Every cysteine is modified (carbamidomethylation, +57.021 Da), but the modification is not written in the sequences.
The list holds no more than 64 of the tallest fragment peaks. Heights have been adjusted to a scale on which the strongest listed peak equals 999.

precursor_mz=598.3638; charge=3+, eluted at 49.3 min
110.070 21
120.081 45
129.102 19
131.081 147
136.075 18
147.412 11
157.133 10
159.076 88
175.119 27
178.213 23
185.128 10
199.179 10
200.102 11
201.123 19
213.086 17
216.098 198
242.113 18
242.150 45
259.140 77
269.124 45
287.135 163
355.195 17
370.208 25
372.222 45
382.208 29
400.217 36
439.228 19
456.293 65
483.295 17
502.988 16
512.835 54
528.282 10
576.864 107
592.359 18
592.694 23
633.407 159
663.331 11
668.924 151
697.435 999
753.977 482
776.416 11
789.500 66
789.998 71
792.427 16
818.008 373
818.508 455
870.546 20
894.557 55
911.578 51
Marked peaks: 131.081 [a2] | 157.133 [internal-AL-CO] | 159.076 [b2] | 175.119 [y1] | 185.128 [internal-AL] | 200.102 [internal-AGA] | 216.098 [b3] | 242.150 [internal-LQ] | 259.140 [a4] | 269.124 [b4-H2O] | 287.135 [b4] | 370.208 [internal-GALQ] | 372.222 [a5] | 382.208 [b5-H2O] | 400.217 [b5] | 439.228 [b6-H2O] | 456.293 [y8(2+)] | 512.835 [y9(2+)] | 528.282 [b7] | 576.864 [y10(2+)] | 592.359 [precursor-H2O(3+)] | 592.694 [precursor-NH3(3+)] | 633.407 [y11(2+)] | 668.924 [y12(2+)] | 697.435 [y13(2+)] | 753.977 [y14(2+)] | 789.500 [y15(2+)] | 789.998 [y15(2+) M+1] | 818.008 [y16(2+)] | 818.508 [y16(2+) M+1] | 894.557 [y8-NH3] | 911.578 [y8]
Top candidate: SAGALGALQLPGVLTRLR (0.99)
Theoretical neutral mass: 1792.0683 Da | Backbone bonds with an ion: 10 of 17 | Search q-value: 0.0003 | Precursor neutral mass: 1792.070 Da | Order taken from the database: S1-A2, P11-L17

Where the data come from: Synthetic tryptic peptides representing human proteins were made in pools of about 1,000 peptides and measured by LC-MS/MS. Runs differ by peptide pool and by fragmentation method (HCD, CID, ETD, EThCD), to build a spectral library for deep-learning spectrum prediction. Experimental condition: run type: standard; material: synthetic tryptic peptide pool. Spectra were recorded on Orbitrap Fusion ETD using HCD fragmentation. Origin: chemical peptide synthesis.